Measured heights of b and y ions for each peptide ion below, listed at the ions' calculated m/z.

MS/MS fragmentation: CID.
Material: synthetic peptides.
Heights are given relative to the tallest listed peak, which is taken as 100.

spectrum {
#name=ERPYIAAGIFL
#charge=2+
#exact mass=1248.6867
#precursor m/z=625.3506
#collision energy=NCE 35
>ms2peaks
279.170 44 y(2)
286.151 4 b(2)
392.254 1 y(3)
401.216 2 b(7)^2
429.727 7 b(8)^2
449.276 4 y(4)
486.269 35 b(9)^2
520.313 8 y(5)
546.267 12 b(4)
559.803 71 b(10)^2
560.829 37 y(10)^2
591.350 10 y(6)
659.351 11 b(5)
704.434 3 y(7)
730.388 11 b(6)
801.425 11 b(7)
858.447 18 b(8)
964.550 8 y(9)
971.531 100 b(9)
1118.599 6 b(10)
}

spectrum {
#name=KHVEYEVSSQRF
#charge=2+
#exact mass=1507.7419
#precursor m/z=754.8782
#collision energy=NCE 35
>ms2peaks
266.161 2 b(2)
365.230 2 b(3)
494.272 2 b(4)
537.278 3 y(4)
624.310 10 y(5)
657.336 2 b(5)
672.339 9 b(11)^2
690.831 100 y(11)^2
723.378 10 y(6)
786.378 3 b(6)
852.421 8 y(7)
885.446 5 b(7)
972.479 2 b(8)
1015.484 14 y(8)
1144.527 25 y(9)
1243.595 23 y(10)
1380.654 2 y(11)
}

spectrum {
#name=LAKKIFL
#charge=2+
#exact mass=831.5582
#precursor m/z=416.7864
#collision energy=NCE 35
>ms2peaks
132.102 6 y(1)
185.128 24 b(2)
260.678 6 y(4)^2
279.170 24 y(2)
313.223 3 b(3)
324.726 28 y(5)^2
351.239 33 b(6)^2
360.244 100 y(6)^2
392.254 3 y(3)
441.318 8 b(4)
520.349 22 y(4)
554.402 21 b(5)
648.444 85 y(5)
701.471 25 b(6)
719.481 40 y(6)
}

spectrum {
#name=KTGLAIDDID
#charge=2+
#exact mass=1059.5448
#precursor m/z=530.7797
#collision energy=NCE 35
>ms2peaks
230.150 3 b(2)
247.129 11 y(2)
362.156 3 y(3)
400.255 29 b(4)
407.719 18 b(8)^2
464.261 68 b(9)^2
471.293 26 b(5)
477.183 47 y(4)
584.377 95 b(6)
590.267 15 y(5)
661.304 17 y(6)
699.404 17 b(7)
814.430 88 b(8)
831.409 5 y(8)
927.515 100 b(9)
}

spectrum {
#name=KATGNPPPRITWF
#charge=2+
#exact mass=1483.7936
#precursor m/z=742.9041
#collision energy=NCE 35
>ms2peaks
352.166 2 y(2)
358.208 2 b(4)
410.229 6 y(6)^2
458.756 1 y(7)^2
460.259 1 b(9)^2
472.251 6 b(5)
507.282 7 y(8)^2
516.801 1 b(10)^2
567.325 5 b(11)^2
569.304 5 b(6)
643.338 2 y(11)^2
660.365 8 b(12)^2
722.398 2 y(5)
819.451 4 y(6)
916.504 20 y(7)
919.511 2 b(9)
1013.557 100 y(8)
1032.595 2 b(10)
1127.600 6 y(9)
1133.643 2 b(11)
1184.621 6 y(10)
1285.669 7 y(11)
1356.706 6 y(12)
}